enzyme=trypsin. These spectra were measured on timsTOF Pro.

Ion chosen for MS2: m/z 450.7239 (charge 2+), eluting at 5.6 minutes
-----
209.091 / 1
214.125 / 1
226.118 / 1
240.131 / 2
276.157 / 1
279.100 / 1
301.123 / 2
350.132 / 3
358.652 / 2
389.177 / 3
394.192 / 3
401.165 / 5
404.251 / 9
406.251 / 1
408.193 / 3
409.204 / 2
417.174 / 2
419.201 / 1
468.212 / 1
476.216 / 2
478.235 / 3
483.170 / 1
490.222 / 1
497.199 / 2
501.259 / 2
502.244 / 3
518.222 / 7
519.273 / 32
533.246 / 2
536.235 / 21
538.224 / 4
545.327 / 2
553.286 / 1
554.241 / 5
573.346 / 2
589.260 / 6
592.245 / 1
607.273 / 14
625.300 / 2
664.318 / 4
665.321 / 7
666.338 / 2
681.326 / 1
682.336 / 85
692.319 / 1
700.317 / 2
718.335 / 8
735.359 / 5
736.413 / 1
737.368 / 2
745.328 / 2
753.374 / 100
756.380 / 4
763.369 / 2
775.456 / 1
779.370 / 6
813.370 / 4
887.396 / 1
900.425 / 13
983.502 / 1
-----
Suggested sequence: FAYDKEK (99%)
Modified residues: none
Theoretical neutral mass: 899.4389 Da
Mass error: -6.3 ppm
Bonds covered: 5 of 6
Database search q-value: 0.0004
Precursor neutral mass: 899.433 Da
Order not fixed by the main ion series: E6-K7
Fragment annotation:
| m/z | ion |
|---|---|
| 276.157 | y_2 |
| 350.132 | int AYD |
| 404.251 | y_3 |
| 497.199 | b_4 |
| 501.259 | y_4-H2O |
| 502.244 | y_4-NH3 |
| 519.273 | y_4 |
| 536.235 | int YDKE |
| 625.300 | b_5 |
| 664.318 | y_5-H2O |
| 665.321 | y_5-NH3 |
| 682.336 | y_5 |
| 735.359 | y_6-H2O |
| 753.374 | y_6 |